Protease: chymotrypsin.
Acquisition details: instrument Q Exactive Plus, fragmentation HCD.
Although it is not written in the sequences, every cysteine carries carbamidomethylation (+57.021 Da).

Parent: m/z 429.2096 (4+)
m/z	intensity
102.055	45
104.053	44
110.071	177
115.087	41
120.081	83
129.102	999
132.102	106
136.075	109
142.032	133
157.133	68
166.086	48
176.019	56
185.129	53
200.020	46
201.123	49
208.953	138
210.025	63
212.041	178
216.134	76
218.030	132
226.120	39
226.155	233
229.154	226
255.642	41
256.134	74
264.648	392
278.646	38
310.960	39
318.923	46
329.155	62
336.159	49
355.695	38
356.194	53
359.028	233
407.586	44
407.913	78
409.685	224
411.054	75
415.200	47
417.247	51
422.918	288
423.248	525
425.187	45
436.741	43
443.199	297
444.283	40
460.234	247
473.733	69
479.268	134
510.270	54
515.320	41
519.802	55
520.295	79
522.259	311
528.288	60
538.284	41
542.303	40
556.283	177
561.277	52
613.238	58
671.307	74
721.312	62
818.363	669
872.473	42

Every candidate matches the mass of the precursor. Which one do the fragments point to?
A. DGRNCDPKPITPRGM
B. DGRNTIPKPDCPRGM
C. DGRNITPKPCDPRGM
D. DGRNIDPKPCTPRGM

DGRNIDPKPCTPRGM, choice D. Matches among the b and y ions: 5 for A, 4 for B, 6 for C and 13 for D.

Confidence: secure
Annotation:
104.05	imm(M)
278.65	b5++
329.16	b3+
336.16	b6++
409.69	y7++
425.19	b4-H2O+
443.20	b4+
460.23	y4+
473.73	y8++
522.26	y9++
528.29	a5+
556.28	b5+
561.28	y5+
671.31	b6+
721.31	y6+
818.36	y7+